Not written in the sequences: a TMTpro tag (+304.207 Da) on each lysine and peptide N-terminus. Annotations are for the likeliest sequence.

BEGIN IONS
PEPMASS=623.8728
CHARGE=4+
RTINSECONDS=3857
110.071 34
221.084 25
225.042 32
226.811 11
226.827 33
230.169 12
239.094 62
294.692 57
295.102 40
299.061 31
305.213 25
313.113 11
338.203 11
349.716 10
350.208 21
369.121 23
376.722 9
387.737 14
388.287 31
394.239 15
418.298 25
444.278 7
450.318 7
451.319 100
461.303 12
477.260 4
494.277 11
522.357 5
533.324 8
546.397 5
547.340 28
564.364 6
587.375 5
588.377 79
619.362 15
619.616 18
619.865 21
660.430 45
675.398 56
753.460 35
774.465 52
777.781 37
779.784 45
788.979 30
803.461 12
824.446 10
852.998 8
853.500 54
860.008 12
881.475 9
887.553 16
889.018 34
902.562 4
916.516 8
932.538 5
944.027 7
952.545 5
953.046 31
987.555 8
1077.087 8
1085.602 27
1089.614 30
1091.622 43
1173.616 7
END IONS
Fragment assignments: y(1) at 451.319, y(2) at 588.377, y(2)^2 at 294.692, y(4)^2 at 394.239, y(5) at 916.516, y(6) at 987.555, y(6)^2 at 494.277, y(8) at 1173.616, y(9)^2 at 803.461, y(10)^2 at 860.008, b(1) at 418.298, b(2) at 547.340, b(3) at 675.398, b(4) at 774.465, b(5) at 887.553, b(6)^2 at 660.430, b(8)^2 at 753.460, b(9)^2 at 788.979, b(10)^2 at 853.500, b(11)^2 at 889.018, b(12)^2 at 953.046, y(3)-17^2 at 350.208, p-18^4 at 619.362, p-17^4 at 619.616, immonium H at 110.071, cleaved tag at 305.213, p-17^4+i at 619.865
Proposed peptide: IEQVIKGEAEAQHK 0.99
Chemical formula: C92[13C]21H189N23[15N]6O32
Theoretical neutral mass: 2491.4580 Da
Mass error: +1.6 ppm
Bonds covered: 12 of 13
Measured neutral mass: 2491.462 Da
Stretches of unproven order: G7-E8

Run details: Sample from Bdellovibrio bacteriovorus HD100. Recorded for this sample: strain: HD100 and K-12 MG1655; material: cell pellet; genotype: wild type; medium: Ca/HEPES buffer. Protease used: trypsin. Instrument = Orbitrap Fusion Lumos.